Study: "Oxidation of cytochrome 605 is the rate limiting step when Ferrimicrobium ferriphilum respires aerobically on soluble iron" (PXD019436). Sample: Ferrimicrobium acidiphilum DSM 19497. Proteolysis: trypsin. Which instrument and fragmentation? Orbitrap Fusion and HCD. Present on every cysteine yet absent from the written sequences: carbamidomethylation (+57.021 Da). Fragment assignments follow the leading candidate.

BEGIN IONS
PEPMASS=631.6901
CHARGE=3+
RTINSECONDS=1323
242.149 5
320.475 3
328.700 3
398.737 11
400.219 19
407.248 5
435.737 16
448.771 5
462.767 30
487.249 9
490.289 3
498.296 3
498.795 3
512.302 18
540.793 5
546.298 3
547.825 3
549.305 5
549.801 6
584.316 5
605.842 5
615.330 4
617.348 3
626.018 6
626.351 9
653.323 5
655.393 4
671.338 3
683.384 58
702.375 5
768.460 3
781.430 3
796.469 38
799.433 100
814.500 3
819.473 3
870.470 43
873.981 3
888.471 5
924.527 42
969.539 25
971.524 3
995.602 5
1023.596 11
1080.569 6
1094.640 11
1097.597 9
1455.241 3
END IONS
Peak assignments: 242.149 internal IQ, 398.737 b8^2, 400.219 y8^2, 435.737 y9^2, 462.767 b9^2, 487.249 y5, 512.302 b10^2, 540.793 y11-17^2, 547.825 b11^2, 549.305 y11^2, 584.316 b6, 605.842 y12^2, 626.018 prec-17^3, 626.351 prec-17^3 M+1, 655.393 a7, 683.384 b7, 702.375 y7, 781.430 y8-18, 796.469 b8, 799.433 y8, 870.470 y9, 873.981 b18^2, 924.527 b9, 969.539 y10, 995.602 a10, 1023.596 b10, 1080.569 y11-17, 1094.640 b11, 1097.597 y11
Interpretation: VRDVGGVIQVAPSKGPGQ[Deamidated]K
ID confidence: fairly high
Could also be: none close
Modified residues: deamidation on Q18; Chemical formula: C82H141N25O26; Calculated mass: 1892.0480 Da; Mass error: +0.3 ppm; Explained intensity: 88%; Bonds covered: 9 of 18; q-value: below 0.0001; Protein: Foldase protein PrsA (prsA, A0A0D8FUV8); Position in protein: 309-327; Protein's organism: Ferrimicrobium acidiphilum; Observed mass: 1892.048 Da